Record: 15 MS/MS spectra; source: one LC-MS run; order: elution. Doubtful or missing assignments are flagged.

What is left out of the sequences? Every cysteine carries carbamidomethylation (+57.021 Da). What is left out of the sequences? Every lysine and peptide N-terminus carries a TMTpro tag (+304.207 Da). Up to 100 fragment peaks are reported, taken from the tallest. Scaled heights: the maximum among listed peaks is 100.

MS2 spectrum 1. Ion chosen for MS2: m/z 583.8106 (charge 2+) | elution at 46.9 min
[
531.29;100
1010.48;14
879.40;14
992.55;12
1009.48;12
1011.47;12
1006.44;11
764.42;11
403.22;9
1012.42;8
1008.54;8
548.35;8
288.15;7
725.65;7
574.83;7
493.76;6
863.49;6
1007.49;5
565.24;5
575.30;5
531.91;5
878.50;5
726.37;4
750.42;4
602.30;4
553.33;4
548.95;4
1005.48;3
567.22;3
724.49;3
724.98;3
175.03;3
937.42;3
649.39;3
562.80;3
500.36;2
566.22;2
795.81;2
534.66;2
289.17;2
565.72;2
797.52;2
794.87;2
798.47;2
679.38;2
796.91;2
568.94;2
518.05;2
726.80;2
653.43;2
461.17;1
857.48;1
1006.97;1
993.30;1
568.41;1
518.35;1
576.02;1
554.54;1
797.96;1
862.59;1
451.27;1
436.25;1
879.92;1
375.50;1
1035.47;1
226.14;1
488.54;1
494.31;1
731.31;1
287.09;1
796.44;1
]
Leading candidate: MENAIER, fairly high
Calculated monoisotopic mass: 1165.6086 Da
Bonds covered: 4 of 6
Taxon: Streptomyces formicae
Fragment assignments: b6+ 992.55 | parent-H2O++ 574.83 | b5+ 863.49 | b2+ 565.24 | b4+ 750.42 | y5+ 602.30 | y1+ 175.03

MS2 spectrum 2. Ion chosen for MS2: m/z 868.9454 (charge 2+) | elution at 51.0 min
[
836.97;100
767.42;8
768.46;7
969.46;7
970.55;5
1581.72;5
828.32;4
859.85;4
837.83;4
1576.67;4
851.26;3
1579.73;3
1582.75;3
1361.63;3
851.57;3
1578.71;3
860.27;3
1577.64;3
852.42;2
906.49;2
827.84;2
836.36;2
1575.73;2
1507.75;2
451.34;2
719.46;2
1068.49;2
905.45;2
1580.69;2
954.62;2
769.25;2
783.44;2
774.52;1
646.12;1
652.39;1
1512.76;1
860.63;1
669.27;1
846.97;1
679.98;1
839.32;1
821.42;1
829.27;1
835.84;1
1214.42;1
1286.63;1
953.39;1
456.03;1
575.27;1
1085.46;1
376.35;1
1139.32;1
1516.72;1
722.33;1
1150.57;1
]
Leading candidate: unidentified

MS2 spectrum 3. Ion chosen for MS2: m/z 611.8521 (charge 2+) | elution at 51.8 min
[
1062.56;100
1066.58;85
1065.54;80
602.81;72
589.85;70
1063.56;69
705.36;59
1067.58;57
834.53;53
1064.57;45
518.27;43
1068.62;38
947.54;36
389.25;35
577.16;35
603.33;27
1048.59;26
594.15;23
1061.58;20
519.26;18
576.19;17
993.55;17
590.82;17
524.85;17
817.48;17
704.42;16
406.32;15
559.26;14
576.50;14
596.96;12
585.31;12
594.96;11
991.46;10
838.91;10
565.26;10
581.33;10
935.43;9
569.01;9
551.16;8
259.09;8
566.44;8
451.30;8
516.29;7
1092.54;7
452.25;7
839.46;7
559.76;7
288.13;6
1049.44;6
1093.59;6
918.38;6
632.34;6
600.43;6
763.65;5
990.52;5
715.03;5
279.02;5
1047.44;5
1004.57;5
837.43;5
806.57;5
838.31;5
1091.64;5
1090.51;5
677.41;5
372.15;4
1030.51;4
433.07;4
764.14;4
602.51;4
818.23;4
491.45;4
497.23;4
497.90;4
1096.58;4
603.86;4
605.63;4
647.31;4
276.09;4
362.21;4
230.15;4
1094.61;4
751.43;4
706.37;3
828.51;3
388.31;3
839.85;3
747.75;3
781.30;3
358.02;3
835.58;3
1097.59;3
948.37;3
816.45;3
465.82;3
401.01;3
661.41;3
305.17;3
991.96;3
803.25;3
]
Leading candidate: TAVETLER, low; else TALEDLTR, very low
Fragment assignments, taking the likeliest candidate: parent-H2O++ 602.81 | b4+ 705.36 | y4+ 518.27 | b7+ 1048.59 | y4+ isotope 519.26 | y7+ 817.48 | b1+ 406.32 | b3+ 576.50 | b7+ isotope 1049.44 | b5+ 806.57 | a4+ 677.41 | b7-H2O+ 1030.51 | y5+ 647.31 | b4+ isotope 706.37

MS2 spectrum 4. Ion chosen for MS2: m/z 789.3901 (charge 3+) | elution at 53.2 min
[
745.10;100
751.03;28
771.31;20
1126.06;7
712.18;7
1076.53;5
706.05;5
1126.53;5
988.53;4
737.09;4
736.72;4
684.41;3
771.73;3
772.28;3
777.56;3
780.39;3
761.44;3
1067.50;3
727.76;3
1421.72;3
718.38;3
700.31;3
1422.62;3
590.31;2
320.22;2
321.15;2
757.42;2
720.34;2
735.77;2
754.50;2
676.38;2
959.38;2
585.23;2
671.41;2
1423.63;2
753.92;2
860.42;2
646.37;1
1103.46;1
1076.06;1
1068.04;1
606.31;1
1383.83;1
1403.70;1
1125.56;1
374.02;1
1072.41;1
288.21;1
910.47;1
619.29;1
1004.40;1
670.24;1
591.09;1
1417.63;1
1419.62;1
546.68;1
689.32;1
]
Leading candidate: unknown

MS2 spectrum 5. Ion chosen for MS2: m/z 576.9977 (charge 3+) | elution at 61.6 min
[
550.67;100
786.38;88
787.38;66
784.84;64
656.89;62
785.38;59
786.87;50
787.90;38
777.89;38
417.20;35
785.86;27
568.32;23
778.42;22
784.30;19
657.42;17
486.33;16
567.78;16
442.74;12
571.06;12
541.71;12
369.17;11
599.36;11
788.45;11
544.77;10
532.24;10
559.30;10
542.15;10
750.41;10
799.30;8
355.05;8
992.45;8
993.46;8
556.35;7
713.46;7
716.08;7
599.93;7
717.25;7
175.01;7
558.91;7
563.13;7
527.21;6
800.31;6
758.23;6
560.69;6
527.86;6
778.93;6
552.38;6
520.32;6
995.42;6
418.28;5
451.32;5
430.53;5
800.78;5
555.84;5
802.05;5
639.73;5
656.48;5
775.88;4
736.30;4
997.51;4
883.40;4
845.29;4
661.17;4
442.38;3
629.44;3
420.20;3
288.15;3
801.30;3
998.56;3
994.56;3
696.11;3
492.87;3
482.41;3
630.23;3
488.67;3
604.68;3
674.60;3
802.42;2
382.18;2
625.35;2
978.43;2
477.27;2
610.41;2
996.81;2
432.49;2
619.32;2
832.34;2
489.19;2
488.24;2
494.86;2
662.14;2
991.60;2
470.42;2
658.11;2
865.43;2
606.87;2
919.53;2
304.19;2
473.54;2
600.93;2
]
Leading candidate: KFSPEDLER, fairly high
Calculated monoisotopic mass: 1727.9703 Da
Bonds covered: 8 of 8
Taxon: Streptomyces formicae
Fragment assignments: b6++ 656.89 | b8++ 777.89 | y3+ 417.20 | b3++ 486.33 | b2++ 442.74 | parent-H2O+++ 571.06 | b1++ 369.17 | b5++ 599.36 | y4+ 532.24 | y8+ 992.45 | y1+ 175.01 | y6+ 758.23 | y3+ isotope 418.28 | y7+ 845.29 | y5+ 661.17 | y5+ isotope 662.14 | y2+ 304.19

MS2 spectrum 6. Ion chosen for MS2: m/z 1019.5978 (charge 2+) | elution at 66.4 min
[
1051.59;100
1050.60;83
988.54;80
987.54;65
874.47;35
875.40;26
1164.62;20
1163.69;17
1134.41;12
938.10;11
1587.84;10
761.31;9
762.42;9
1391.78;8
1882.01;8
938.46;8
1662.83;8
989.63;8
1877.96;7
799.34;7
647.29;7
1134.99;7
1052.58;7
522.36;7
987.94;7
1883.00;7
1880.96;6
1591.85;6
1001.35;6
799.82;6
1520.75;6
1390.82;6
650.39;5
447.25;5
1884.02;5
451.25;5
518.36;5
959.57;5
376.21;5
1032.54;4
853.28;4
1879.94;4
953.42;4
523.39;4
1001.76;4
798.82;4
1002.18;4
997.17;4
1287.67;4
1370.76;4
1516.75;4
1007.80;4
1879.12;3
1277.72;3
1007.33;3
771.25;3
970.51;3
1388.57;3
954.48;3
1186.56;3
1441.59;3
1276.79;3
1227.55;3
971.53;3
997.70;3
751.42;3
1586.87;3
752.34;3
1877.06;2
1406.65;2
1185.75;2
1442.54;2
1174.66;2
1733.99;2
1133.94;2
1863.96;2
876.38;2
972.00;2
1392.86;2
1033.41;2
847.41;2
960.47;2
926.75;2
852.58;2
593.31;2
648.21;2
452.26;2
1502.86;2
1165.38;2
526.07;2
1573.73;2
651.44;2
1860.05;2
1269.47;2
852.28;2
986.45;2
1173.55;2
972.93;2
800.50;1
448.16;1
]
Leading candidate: no confident match

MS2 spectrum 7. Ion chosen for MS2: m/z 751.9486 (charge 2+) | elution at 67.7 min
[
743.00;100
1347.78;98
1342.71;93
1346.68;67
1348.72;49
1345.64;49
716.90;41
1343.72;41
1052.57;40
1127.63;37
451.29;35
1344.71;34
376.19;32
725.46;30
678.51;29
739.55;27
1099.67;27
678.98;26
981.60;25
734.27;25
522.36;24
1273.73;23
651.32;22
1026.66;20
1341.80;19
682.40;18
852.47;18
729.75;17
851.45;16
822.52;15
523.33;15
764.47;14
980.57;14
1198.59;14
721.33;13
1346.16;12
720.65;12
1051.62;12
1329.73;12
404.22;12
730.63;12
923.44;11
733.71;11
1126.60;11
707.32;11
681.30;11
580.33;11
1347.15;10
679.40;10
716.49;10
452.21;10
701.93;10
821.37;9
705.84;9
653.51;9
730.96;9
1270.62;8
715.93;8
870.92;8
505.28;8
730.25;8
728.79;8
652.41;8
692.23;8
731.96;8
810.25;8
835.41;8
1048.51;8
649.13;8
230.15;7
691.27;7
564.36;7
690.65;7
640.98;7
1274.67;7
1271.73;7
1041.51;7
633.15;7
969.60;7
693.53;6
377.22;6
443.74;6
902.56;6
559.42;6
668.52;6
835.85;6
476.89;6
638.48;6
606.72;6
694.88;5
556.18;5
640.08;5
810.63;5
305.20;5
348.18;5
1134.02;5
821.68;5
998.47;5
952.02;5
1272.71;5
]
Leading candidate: unknown

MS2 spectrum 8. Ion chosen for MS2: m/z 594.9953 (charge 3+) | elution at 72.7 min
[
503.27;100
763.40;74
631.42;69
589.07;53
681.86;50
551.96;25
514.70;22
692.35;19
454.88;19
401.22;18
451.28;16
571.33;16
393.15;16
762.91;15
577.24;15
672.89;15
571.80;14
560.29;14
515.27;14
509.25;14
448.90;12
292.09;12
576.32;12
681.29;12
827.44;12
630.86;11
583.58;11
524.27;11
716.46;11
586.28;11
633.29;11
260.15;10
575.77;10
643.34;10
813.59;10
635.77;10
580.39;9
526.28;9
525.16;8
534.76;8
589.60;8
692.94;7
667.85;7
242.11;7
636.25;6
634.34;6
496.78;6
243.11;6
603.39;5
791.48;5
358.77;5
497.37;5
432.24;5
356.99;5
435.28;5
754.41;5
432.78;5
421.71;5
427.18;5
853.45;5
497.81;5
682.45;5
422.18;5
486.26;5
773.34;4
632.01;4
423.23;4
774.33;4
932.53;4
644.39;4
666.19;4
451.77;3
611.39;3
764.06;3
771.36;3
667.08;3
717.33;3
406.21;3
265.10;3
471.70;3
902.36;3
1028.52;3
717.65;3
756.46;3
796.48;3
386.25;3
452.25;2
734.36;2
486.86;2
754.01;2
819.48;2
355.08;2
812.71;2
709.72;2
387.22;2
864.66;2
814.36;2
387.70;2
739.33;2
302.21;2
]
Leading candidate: QAVLFEGTPTPYR, medium
Fragment assignments: y11-H2O++ 631.42 | parent-H2O+++ 589.07 | b8++ 576.32 | b4+ 716.46 | b3-NH3+ 586.28 | y5+ 633.29 | b3+ 603.39 | y7+ 791.48 | y3+ 435.28 | b2-H2O+ 486.26 | b4+ isotope 717.33 | y6+ 734.36

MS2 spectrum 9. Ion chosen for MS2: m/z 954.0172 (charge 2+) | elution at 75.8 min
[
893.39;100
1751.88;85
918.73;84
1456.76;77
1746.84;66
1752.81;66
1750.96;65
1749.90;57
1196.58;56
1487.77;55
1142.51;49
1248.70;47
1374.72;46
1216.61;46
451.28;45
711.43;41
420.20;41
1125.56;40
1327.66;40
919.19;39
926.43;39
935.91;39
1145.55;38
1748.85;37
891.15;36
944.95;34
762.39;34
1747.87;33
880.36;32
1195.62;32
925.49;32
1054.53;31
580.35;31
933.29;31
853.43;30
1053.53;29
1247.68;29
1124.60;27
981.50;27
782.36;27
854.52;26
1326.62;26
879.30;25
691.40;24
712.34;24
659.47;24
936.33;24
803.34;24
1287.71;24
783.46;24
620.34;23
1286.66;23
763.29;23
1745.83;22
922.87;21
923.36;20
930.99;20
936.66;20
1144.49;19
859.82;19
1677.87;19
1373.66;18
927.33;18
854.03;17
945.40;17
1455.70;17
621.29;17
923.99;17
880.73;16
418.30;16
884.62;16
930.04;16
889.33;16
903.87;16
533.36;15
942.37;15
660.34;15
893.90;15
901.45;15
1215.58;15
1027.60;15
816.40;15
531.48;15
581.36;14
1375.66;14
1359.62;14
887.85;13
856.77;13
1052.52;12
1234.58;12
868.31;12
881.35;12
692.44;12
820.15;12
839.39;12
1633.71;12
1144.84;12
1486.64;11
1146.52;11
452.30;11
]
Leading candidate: unknown

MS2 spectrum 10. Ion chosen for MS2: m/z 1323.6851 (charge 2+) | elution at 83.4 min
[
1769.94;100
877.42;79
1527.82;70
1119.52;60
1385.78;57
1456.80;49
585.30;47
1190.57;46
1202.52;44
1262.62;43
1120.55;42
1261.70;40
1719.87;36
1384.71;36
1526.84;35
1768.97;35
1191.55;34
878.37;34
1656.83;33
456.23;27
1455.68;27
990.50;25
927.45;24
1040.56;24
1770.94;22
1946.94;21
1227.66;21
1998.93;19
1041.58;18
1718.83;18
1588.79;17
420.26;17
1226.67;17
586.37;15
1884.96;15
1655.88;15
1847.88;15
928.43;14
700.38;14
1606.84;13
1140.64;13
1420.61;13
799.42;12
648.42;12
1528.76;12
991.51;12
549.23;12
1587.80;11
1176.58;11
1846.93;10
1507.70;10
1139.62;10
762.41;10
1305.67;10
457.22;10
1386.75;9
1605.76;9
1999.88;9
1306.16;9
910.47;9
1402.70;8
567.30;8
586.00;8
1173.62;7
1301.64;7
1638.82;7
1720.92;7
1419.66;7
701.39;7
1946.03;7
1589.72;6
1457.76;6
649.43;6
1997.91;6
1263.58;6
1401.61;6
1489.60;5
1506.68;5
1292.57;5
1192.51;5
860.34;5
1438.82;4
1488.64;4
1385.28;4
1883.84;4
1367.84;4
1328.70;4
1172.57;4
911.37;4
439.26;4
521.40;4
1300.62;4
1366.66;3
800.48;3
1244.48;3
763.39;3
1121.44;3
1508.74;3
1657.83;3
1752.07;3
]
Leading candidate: no reliable match

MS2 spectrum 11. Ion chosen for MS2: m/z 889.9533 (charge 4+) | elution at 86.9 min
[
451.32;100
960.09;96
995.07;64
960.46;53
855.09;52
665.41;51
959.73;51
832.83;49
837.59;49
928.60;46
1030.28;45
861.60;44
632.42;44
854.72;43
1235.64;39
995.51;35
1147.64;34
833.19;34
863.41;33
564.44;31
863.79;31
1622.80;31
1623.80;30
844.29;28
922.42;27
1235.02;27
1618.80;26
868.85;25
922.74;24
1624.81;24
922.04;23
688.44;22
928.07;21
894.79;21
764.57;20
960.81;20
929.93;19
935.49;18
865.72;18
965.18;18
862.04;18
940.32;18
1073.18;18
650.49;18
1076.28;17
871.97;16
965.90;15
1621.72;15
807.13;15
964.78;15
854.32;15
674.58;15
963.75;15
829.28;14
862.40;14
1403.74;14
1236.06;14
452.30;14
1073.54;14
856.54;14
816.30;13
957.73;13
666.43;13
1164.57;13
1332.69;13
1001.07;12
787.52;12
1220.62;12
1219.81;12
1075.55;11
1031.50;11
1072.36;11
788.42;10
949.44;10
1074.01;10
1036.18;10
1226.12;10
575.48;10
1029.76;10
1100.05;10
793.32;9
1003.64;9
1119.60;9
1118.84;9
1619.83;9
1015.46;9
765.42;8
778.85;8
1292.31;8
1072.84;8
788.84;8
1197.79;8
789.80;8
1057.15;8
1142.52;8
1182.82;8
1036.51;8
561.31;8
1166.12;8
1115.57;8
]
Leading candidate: unassigned

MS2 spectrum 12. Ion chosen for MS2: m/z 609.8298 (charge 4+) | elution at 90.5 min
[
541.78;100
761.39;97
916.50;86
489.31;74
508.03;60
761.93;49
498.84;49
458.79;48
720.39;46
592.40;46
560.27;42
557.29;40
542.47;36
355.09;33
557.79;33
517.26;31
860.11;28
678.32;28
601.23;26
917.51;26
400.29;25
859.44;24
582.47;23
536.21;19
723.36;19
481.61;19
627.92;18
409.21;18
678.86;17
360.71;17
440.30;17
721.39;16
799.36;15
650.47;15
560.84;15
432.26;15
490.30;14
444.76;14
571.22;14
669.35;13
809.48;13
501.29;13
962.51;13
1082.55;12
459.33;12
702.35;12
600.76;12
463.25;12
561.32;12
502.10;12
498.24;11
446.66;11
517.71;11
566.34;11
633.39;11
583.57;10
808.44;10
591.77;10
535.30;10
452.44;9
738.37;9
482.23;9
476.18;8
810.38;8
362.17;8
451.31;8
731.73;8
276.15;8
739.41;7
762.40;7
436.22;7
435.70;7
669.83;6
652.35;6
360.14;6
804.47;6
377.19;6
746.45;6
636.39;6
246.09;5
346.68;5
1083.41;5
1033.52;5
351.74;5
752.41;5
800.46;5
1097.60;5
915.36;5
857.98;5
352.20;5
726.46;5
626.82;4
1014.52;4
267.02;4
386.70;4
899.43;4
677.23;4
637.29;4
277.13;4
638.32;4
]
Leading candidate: unknown

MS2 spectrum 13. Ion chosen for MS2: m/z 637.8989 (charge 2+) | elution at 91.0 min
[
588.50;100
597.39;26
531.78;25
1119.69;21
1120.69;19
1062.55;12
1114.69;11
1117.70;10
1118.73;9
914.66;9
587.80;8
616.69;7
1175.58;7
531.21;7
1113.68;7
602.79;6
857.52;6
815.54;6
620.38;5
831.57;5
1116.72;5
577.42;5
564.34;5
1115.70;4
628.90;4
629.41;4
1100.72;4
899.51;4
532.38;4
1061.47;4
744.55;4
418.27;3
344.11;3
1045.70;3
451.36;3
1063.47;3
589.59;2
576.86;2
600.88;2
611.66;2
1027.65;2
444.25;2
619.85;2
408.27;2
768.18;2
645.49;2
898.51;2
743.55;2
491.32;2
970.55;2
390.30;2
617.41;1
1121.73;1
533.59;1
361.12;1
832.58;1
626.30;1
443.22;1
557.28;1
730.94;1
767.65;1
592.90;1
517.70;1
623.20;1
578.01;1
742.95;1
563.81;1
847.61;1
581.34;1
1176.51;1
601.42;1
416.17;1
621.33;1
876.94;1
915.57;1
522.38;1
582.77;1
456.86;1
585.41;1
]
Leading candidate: LNLVAVWR, fairly high
Calculated monoisotopic mass: 1273.7831 Da
Bonds covered: 6 of 7
Taxon: Streptomyces formicae
Fragment assignments: b6+ 914.66 | y7+ 857.52 | b5+ 815.54 | parent-H2O++ 628.90 | b7+ 1100.72 | b2+ 532.38 | b4+ 744.55 | b1+ 418.27 | y2-NH3+ 344.11 | b6+ isotope 915.57

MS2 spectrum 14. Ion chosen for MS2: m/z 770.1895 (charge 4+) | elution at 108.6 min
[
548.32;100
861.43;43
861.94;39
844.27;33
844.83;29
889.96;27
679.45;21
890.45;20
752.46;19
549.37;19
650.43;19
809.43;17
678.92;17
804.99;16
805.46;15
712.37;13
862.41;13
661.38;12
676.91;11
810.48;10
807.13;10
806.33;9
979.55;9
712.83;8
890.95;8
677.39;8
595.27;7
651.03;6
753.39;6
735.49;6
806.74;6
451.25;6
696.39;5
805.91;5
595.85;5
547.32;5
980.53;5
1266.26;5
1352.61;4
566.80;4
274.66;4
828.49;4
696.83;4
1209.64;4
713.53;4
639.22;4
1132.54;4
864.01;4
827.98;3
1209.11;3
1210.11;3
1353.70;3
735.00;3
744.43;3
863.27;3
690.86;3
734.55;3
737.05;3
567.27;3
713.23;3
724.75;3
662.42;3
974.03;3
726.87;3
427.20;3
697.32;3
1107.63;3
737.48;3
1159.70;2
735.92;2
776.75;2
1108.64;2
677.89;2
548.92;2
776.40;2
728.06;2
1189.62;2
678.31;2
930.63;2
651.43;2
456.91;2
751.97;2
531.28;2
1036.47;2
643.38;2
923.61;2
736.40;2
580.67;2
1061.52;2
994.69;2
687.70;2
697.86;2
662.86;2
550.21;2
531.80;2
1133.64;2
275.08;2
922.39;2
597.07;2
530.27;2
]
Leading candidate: PAGLTWMAGYAQGIGPTLDLVIPK, fairly high
Calculated monoisotopic mass: 3076.7280 Da
Bonds covered: 13 of 23
Fragment assignments: y2+ 548.32 | b14++ 861.43 | b15++ 889.96 | y9++ 650.43 | y10++ 678.92 | b13++ 804.99 | b11++ 712.37 | y3+ 661.38 | b10++ 676.91 | y1+ 451.25 | b10+ 1352.61 | b8+ 1132.54 | y13++ 827.98 | b10+ isotope 1353.70 | b5+ 744.43 | y3+ isotope 662.42 | b12++ 776.40 | b9+ 1189.62 | b6+ 930.63 | b8+ isotope 1133.64

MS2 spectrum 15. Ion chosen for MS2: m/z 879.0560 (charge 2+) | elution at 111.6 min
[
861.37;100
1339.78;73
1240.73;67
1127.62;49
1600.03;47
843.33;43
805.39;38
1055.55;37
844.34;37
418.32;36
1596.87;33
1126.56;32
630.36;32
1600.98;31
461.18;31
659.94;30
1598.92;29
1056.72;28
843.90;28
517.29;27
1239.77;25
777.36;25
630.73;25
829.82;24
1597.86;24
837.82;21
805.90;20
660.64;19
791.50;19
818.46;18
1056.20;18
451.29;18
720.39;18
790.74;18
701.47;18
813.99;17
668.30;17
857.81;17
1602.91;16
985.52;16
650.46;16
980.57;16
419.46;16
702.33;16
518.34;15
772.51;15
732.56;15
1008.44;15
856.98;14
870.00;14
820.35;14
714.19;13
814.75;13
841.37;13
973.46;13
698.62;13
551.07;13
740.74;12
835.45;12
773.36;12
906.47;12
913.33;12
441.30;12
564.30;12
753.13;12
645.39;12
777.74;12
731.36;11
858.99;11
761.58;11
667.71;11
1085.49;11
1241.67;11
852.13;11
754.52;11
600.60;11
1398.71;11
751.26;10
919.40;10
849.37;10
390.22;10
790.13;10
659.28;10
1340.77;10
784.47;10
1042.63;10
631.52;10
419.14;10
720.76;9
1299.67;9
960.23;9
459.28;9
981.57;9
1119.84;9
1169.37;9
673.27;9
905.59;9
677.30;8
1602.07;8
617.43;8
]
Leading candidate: not identified

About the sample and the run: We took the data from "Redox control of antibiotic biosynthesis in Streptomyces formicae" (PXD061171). Taxonomy: Streptomyces formicae. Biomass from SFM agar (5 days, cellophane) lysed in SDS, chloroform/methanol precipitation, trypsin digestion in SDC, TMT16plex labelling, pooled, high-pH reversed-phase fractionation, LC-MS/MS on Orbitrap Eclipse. Sample conditions: material: whole-cell biomass; medium: SFM agar; time: 5 days growth. The protease used was trypsin. MS/MS on Orbitrap Eclipse, fragmentation by CID. Low-resolution MS/MS; allow 0.5 m/z on fragment masses.